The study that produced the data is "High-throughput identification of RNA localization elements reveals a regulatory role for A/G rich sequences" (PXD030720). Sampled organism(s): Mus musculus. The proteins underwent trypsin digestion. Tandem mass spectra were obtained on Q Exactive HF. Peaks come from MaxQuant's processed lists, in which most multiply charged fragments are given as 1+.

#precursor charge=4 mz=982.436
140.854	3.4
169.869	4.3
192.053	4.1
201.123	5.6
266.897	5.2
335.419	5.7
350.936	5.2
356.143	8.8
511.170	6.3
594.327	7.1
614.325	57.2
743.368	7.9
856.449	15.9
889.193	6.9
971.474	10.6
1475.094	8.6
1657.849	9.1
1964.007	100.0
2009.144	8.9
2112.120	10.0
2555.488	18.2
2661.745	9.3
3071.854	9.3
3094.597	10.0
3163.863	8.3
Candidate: EELAELAQQANPEEIQLGEDEDEDEMDLEPNEVR 60%
Measured neutral mass: 3925.715 Da
Peak annotations:
internal-PEE: 356.143
y5: 614.325
y6: 743.368
y7: 856.449
y8: 971.474